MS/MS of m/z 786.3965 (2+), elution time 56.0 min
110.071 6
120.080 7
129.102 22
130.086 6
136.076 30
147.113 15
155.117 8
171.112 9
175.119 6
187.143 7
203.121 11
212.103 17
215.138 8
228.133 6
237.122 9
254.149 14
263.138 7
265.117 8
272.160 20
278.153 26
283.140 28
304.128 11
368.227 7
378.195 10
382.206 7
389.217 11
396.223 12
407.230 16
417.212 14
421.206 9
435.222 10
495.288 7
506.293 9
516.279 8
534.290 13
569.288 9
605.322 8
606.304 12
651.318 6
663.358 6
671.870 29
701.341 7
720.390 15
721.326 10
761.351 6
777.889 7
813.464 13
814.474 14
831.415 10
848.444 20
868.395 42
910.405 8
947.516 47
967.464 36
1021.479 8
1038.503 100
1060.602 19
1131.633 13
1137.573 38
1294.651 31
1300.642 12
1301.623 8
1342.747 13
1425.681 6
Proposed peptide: LGTYVAVFDRGDMK
How sure: 99%
Theoretical neutral mass: 1570.7814 Da; Error: -1.9 ppm; Matched intensity: 60%; Cleavages seen: 10 of 13; From protein: Napsin-A (NAPSA, O96009); Position in protein: 378-391
Peak assignments: imm(F) 120.080; y1-H2O 129.102; y1-NH3 130.086; imm(Y) 136.076; y1 147.113; b2 171.112; TY-CO internal 237.122; b3-H2O 254.149; YV internal 263.138; TY internal 265.117; b3 272.160; y2 278.153; a4 407.230; b4-H2O 417.212; GTYV internal 421.206; b4 435.222; a5 506.293; b5-H2O 516.279; b5 534.290; y10^2+ 569.288; b6 605.322; y5 606.304; y12^2+ 701.341; y6 721.326; p-NH3^2+ 777.889; y7 868.395; y8 967.464; y9-NH3 1021.479; y9 1038.503; y10 1137.573; b12 1294.651; y11 1300.642; b13 1425.681

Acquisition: The origin of the sample is Homo sapiens. Sample conditions: material: lung tissue; clinical group: lung adenocarcinoma tumor; method: nanoLC-MS/MS, Q Exactive Plus, data-dependent, label-free. Ions fragmented via HCD.